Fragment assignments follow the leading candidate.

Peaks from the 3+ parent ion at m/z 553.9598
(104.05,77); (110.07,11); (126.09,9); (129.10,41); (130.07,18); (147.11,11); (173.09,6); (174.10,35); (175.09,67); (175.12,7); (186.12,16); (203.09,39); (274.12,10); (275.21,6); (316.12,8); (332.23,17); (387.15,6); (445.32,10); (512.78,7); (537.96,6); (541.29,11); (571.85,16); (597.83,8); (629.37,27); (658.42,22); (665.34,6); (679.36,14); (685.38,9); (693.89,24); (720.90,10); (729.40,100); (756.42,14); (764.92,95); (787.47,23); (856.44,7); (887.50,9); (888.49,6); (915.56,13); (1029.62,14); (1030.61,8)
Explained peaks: y1 +K (147.11); y2 +K (275.21); y3 +G (332.23); y4 +L (445.32); y7 +GGV (658.42); y8 +E (787.47); y9 +K (915.56); y10 +N (1029.62); y11++ +L (571.85); y12++ +D (629.37); y13++ +E (693.89); y14++ +A (729.40); y15++ +A (764.92); b2 +MA (203.09); b3 +A (274.12); y1-H2O (129.10); y13-NH3++ (685.38); y14-NH3++ (720.90); y15-NH3++ (756.42); a2 (175.09); internal-GK (186.12); internal-AED (316.12); internal-AAED (387.15); immonium M (104.05)
Best candidate: MAAEDLNKEGGVLGKK (high)
Modifications: none; Chemical formula: C70H122N20O24S; Precursor error: -5.2 ppm; Backbone bonds with an ion: 13 of 15

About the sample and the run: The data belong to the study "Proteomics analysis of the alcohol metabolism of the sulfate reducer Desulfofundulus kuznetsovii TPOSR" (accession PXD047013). Sample from Desulfofundulus sp. TPOSR. Experimental condition: strain: TPOSR (DSM 110707); genome: GCF_011393055.1; material: cells; treatment: lactate (20 mM) as electron donor; time: mid-exponential phase. The protease here was trypsin. MS instrument: Orbitrap Exploris 480 | fragmentation: HCD.